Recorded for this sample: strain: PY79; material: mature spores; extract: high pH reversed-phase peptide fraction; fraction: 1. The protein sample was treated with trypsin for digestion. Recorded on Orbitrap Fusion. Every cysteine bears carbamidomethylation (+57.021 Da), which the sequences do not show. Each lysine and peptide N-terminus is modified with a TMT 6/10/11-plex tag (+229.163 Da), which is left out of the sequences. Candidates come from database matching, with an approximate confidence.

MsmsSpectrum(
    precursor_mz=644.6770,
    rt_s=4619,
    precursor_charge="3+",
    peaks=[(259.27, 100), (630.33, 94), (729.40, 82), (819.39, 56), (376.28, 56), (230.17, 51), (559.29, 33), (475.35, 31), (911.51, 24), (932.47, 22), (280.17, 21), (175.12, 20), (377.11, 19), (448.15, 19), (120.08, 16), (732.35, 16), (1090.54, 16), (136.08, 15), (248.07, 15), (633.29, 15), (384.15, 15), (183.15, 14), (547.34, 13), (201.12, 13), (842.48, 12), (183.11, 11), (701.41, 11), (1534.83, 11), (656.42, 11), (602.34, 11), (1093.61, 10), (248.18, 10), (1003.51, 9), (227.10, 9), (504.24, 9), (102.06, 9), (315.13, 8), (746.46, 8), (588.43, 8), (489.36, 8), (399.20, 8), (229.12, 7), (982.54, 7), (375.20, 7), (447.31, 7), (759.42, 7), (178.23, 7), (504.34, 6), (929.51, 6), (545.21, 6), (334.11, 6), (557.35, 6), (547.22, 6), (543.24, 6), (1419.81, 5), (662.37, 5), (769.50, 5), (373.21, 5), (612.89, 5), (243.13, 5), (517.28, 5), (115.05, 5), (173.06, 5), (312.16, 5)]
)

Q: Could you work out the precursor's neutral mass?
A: 1931.009 Da, obtained as 3 × (m/z − 1.00728).

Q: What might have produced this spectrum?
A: {"EAEAVLSAISVEEAER": "99%"}

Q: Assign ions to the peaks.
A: immonium E at 102.06, y1 at 175.12, whole tag at 230.17, y3 at 375.20, y4 at 504.24, b3 at 559.29, a4 at 602.34, b4 at 630.33, y5 at 633.29, a5 at 701.41, b5 at 729.40, y6 at 732.35, y7 at 819.39, b6 at 842.48, b7-H2O at 911.51, b7 at 929.51, y8 at 932.47, b8-H2O at 982.54, y9 at 1003.51, y10 at 1090.54

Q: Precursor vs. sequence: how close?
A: Computed m/z 644.6756, giving +2.1 ppm error.